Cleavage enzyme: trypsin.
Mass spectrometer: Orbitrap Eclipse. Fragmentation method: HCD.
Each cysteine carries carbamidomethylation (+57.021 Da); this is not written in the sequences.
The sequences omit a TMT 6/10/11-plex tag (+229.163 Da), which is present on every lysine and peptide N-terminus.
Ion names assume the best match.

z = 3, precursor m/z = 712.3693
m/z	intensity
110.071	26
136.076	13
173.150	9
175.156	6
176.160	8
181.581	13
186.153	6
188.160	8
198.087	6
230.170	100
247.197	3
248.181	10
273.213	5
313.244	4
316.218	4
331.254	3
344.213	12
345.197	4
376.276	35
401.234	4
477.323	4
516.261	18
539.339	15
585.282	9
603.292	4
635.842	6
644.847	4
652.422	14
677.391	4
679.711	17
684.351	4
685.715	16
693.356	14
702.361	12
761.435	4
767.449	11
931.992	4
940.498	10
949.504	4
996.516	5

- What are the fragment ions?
  376.276 (y(1)); 539.339 (y(2)); 652.422 (y(3)); 767.449 (y(4)); 996.516 (y(6)); 677.391 (y(7)²⁺); 344.213 (b(1)); 401.234 (b(2)); 516.261 (b(3)); 761.435 (y(9)-H3PO4²⁺); 585.282 (b(4)-H3PO4); 684.351 (b(5)-H3PO4); 635.842 (b(8)-H3PO4²⁺); 693.356 (b(9)-H3PO4²⁺); 316.218 (a(1)); 679.711 (parent-H3PO4³⁺); 702.361 (int(KNDD)); 136.076 (imm Y); 230.170 (cleaved tag)

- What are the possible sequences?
  NGDS(ph)VKNDDIYK
Est. probability: 0.99
Runners-up: none found

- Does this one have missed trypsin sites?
  It contains 1, located after K6.